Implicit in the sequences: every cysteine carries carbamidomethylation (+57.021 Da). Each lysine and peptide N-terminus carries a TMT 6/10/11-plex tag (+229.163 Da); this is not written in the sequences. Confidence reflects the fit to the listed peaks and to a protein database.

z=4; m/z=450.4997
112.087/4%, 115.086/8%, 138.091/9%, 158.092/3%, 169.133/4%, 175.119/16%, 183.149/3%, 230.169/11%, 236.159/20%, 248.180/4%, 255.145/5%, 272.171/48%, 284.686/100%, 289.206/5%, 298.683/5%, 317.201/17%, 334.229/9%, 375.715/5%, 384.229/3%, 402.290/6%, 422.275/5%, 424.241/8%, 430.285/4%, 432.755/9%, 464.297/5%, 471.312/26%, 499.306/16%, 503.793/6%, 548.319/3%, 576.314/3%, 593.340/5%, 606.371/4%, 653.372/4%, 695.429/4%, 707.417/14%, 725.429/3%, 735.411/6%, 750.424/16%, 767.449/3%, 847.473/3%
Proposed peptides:
1) SLS[Phospho]PVAAPPLREPR: firm, 99%
Mods: phosphorylation on S3
Chemical formula: C74[13C]4H133N21[15N]O24P
Precursor mass error: -0.5 ppm
Matched intensity: 48%
Bond coverage: 7 of 13
From protein: Putative RNA-binding protein 15B (RBM15B, Q8NDT2)
Protein's organism: Homo sapiens
Neutral mass: 1797.970 Da
Stretches of unproven order: S3-V5, P9-E12
Fragment annotation:
112.09	immonium R-NH3
158.09	y1-NH3
175.12	y1
230.17	cleaved tag
255.15	y2-NH3
272.17	y2
289.21	a1
317.20	b1
375.72	y6-NH3++
384.23	y6++
402.29	a2
424.24	y7-NH3++
430.29	b2
432.76	y7++
464.30	internal PPLR
499.31	b3-H3PO4
503.79	y9++
593.34	y11-NH3++
653.37	y5-NH3
695.43	b5-H3PO4
750.42	y6-NH3
767.45	y6
847.47	y7-NH3

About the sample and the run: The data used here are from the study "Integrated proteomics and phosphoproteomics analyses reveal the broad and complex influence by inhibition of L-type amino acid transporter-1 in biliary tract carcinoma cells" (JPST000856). This sample is of Homo sapiens origin. Experimental condition: strain: KKU-100; material: biliary tract cancer cells; extract: IMAC phosphopeptide enrichment. Digest: trypsin. Tandem mass spectra were obtained on Q Exactive.